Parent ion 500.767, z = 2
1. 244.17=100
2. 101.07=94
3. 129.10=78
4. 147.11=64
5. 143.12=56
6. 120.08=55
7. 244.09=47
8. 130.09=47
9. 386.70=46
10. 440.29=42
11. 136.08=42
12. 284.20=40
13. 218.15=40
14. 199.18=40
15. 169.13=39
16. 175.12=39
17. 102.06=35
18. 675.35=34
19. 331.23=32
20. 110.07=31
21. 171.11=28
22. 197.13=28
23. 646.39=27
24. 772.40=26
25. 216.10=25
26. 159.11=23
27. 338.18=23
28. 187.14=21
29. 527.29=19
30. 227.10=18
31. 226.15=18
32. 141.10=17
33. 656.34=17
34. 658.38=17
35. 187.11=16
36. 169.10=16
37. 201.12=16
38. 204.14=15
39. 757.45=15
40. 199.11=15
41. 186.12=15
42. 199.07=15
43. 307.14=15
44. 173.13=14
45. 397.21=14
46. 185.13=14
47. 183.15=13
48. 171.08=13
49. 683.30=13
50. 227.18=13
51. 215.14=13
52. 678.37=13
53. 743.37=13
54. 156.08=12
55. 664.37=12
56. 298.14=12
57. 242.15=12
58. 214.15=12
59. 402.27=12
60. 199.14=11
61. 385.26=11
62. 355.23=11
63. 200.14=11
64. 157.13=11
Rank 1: (+57.02)-ADVDISVPK (confidence 50%); alternatively AD(+57.02)VDISVPK (confidence 10%); alternatively other (confidence 40%)
Neutral mass: 999.519 Da
Ions assigned (top candidate): 244.17 -> y(2)+, 101.07 -> a(1)+, 129.10 -> y(1)-H2O+, 147.11 -> y(1)+, 244.09 -> b(2)+, 130.09 -> y(1)-NH3+, 216.10 -> a(2)+, 226.15 -> y(2)-H2O+, 658.38 -> y(6)+, 757.45 -> y(7)+

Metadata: The study covers Homo sapiens and Mus musculus. Recorded for this sample: strain: 4T1 (breast cancer cell line); material: exosomes from cell culture supernatant; extract: sequential ultracentrifugation, tryptic digest. The peptides result from digestion with trypsin. Which fragmentation method? HCD.